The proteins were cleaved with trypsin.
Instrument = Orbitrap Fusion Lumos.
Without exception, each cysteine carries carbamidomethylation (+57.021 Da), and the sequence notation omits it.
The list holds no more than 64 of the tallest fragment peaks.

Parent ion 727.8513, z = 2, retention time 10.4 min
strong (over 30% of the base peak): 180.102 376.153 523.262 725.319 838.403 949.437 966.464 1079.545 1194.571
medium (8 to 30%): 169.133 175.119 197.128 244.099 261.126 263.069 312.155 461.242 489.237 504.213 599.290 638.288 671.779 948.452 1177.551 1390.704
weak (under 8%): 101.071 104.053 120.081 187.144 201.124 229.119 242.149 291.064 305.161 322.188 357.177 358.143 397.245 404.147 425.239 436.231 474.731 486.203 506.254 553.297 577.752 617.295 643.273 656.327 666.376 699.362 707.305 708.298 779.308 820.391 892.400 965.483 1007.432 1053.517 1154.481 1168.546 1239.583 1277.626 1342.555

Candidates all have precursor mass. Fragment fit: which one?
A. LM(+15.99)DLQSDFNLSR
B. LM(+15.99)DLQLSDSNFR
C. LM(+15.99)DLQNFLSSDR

B, sequence LM(+15.99)DLQLSDSNFR.

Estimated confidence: very strong, 99%
Peak labels:
- y1, 175.119
- y2, 322.188
- y3, 436.231
- y4, 523.262
- y5, 638.288
- y6, 725.319
- y7, 838.403
- y8, 966.464
- y9, 1079.545
- y10, 1194.571
- b2, 261.126
- b3, 376.153
- b4, 489.237
- b5, 617.295
- y2-NH3, 305.161
- y6-H2O, 707.305
- y6-NH3, 708.298
- y7-H2O, 820.391
- y8-H2O, 948.452
- y8-NH3, 949.437
- y8-H2O++, 474.731
- y10-NH3, 1177.551
- b2-CH4SO, 197.128
- b3-CH4SO, 312.155
- b3-H2O, 358.143
- b4-CH4SO, 425.239
- b5-CH4SO, 553.297
- b5-H2O, 599.290
- b6-CH4SO, 666.376
- a4, 461.242
- internal LS, 201.124
- internal DL, 229.119
- internal LQ, 242.149
- internal M(+15.99)D, 263.069
- internal DLQ, 357.177
- internal M(+15.99)DLQ, 504.213
- imm(Q), 101.071
- imm(M), 104.053
- imm(F), 120.081